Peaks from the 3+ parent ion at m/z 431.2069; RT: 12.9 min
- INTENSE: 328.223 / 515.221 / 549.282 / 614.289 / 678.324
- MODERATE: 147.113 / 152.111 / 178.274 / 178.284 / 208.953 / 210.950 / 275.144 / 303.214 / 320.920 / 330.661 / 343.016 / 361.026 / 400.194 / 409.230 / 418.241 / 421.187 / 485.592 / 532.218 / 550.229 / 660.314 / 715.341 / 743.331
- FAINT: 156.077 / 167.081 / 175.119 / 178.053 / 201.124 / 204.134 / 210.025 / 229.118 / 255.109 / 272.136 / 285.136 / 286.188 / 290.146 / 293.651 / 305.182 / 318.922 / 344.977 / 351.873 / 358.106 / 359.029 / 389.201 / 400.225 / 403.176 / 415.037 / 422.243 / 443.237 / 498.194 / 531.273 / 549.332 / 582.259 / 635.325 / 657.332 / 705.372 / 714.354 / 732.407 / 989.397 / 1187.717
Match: DRAGDVEMDRK (confidence 0.99)
Modified residues: none | Cleavages seen: 8 of 10 | Neutral mass: 1290.599 Da | Order not shown by the fragments: D1-R2, A3-G4
Labelled peaks:
147.113: y1
303.214: y2
152.111: y2^2
418.241: y3
549.282: y4
275.144: y4^2
678.324: y5
389.201: y6^2
272.136: b2
400.194: b4
515.221: b5
614.289: b6
743.331: b7
989.397: b9
286.188: y2-NH3
531.273: y4-H2O
660.314: y5-H2O
330.661: y5-H2O^2
255.109: b2-NH3
498.194: b5-NH3
715.341: a7
201.124: int. VE-CO
229.118: int. VE
403.176: int. MDR
532.218: int. EMDR

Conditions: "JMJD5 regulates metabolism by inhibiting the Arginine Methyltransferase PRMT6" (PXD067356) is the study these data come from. Species in the dataset: Homo sapiens and Mus musculus. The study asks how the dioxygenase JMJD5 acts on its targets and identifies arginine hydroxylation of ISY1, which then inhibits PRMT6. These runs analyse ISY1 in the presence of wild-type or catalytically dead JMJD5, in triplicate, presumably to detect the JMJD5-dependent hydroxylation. Sample details: genotype: JMJD5 wild type. The peptides result from digestion with trypsin. Spectra were recorded on Orbitrap Fusion Lumos using HCD fragmentation.